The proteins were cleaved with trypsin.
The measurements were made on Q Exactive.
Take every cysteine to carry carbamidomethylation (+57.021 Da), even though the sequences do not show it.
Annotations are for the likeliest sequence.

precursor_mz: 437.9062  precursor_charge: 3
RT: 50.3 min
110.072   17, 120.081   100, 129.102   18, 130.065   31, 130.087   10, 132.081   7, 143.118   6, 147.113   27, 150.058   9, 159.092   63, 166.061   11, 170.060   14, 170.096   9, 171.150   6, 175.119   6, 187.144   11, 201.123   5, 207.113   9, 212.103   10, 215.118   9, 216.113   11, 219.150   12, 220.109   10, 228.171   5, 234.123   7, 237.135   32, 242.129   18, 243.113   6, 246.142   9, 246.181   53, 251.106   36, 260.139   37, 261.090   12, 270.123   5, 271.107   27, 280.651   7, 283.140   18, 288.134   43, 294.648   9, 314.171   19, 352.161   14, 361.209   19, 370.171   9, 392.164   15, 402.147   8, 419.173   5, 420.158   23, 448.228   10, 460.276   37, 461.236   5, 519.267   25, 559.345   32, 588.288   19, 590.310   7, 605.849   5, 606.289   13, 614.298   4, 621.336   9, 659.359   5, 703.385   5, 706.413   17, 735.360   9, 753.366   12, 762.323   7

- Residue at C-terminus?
  K, that is, lysine.

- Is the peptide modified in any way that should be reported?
  No, nothing to report.

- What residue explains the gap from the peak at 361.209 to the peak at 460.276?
  The interval measures 99.067 and matches valine (V), residue mass 99.068.

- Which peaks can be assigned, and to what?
  110.072 immonium H | 120.081 immonium F | 129.102 y1-18 | 130.087 y1-17 | 147.113 y1 | 212.103 internal-PN | 228.171 y2-18 | 237.135 b2 | 246.181 y2 | 260.139 b5(2+) | 283.140 internal-PNA | 294.648 b6-18(2+) | 314.171 internal-VVD | 361.209 y3 | 370.171 internal-PNAS | 448.228 b4 | 460.276 y4 | 461.236 internal-FVVD | 519.267 b5 | 559.345 y5 | 588.288 b6-18 | 706.413 y6 | 735.360 b7-18 | 753.366 b7

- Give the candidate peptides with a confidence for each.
  VHPNASFVVDVK, 0.99

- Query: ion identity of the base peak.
  The ion immonium F gives the peak at m/z 120.081; it corresponds to the immonium ion of phenylalanine.